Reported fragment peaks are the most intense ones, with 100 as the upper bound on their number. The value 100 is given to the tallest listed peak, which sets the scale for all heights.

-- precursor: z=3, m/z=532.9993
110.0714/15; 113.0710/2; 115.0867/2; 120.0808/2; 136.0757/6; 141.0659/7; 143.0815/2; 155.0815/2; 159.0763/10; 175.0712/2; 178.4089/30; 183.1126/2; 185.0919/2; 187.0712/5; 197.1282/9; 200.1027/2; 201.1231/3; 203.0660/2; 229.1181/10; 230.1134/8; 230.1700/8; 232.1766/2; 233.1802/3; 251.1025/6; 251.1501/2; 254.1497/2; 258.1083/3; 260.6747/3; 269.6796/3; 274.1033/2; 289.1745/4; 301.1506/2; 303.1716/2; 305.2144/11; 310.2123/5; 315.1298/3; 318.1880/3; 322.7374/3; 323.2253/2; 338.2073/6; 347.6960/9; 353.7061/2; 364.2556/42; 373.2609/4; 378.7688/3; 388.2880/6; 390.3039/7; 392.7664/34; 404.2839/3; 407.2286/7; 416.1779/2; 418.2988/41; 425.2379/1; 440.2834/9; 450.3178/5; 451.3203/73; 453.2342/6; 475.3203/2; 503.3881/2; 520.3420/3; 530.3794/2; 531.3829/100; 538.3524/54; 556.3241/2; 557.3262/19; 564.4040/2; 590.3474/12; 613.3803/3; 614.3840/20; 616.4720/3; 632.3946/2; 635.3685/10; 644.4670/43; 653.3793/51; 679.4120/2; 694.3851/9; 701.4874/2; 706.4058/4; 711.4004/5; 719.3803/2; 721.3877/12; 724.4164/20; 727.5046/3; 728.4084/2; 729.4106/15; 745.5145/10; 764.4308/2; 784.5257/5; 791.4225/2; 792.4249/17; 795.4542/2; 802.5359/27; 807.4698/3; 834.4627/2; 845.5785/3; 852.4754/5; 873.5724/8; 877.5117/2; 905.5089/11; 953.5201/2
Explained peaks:
mz,ion
451.3203,y1
538.3524,y2
269.6796,y2²⁺
653.3793,y3
724.4164,y4
795.4542,y5
852.4754,y6
953.5201,y7
590.3474,y9²⁺
418.2988,b1
531.3829,b2
644.4670,b3
745.5145,b4
802.5359,b5
873.5724,b6
520.3420,y2-H2O
260.6747,y2-H2O²⁺
635.3685,y3-H2O
318.1880,y3-H2O²⁺
706.4058,y4-H2O
353.7061,y4-H2O²⁺
834.4627,y6-H2O
727.5046,b4-H2O
784.5257,b5-H2O
390.3039,a1
503.3881,a2
616.4720,a3
845.5785,a6
115.0867,internal-AA-CO
141.0659,internal-TG-H2O
143.0815,internal-AA
159.0763,internal-TG
175.0712,internal-DS-CO
187.0712,internal-AD
200.1027,internal-GAA
203.0660,internal-DS
230.1134,internal-TGA
258.1083,internal-AAD
274.1033,internal-ADS
301.1506,internal-TGAA
315.1298,internal-GAAD
305.2144,whole tag
Potential peptides:
1. (tmtpro)-ILITGAADSK(tmtpro) (confident)
Modifications: a TMTpro tag on the N-terminus and a TMTpro tag on K10
Calculated monoisotopic mass: 1595.9744 Da
Stretches of unproven order: none

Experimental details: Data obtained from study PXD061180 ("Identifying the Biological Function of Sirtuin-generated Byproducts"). The sample was sourced from Homo sapiens. Sample details: strain: HCT116; material: cell lysate; extract: soluble fraction after 48-58 °C heat gradient; multiplexed treatments: water control, O-acetyl-ADP-ribose, ADP-ribose, nicotinamide, NAD, AMP (1 mM each). The proteins had been digested by trypsin. Fragmentation was carried out by HCD, with Orbitrap Fusion Lumos as the instrument.